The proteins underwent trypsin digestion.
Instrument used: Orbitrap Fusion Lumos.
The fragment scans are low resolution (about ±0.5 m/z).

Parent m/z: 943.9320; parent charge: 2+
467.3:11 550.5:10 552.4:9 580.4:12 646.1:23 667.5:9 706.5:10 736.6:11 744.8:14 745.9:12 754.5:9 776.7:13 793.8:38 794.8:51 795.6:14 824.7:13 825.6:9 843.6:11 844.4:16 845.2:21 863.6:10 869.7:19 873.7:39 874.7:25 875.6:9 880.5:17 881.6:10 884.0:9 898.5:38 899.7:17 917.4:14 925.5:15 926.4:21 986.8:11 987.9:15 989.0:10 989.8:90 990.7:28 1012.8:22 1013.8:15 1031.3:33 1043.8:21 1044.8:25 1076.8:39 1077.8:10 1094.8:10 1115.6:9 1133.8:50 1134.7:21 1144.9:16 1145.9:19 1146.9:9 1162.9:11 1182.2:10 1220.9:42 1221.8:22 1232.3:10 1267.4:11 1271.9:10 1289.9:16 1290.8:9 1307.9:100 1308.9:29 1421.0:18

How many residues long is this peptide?
The peptide is 17 residues long.

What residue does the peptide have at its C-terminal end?
Arginine (R)

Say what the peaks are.
467.3 [b4+]; 550.5 [y4+]; 552.4 [a5+]; 580.4 [b5+]; 667.5 [b6+]; 736.6 [b7-H2O+]; 754.5 [b7+]; 776.7 [y14++]; 793.8 [y6+]; 880.5 [b9-H2O+]; 881.6 [b9-H2O+ iso1]; 898.5 [b9+]; 899.7 [b9+ iso1]; 989.8 [y8+]; 990.7 [y8+ iso1]; 1076.8 [y9+]; 1077.8 [y9+ iso1]; 1094.8 [b11+]; 1133.8 [y10+]; 1134.7 [y10+ iso1]; 1220.9 [y11+]; 1221.8 [y11+ iso1]; 1307.9 [y12+]; 1308.9 [y12+ iso1]; 1421.0 [y13+]

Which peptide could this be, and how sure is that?
DGYMISSGSPVNEFIDR
How sure: firm, 99%

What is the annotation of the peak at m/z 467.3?
It is b4+ at m/z 467.3: the first 4 residues (DGYM), charge 1+.

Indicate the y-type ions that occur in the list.
y4, y6, y8, y9, y10, y11, y12, y13 and y14.

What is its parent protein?
40S ribosomal protein S3 (SELMODRAFT_438700, D8QYU4), residues 160 to 176 (not unique: other genes encoding it, 1).

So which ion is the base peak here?
m/z 1307.9, ion y12+, the last 12 residues (SSGSPVNEFIDR), charge 1+.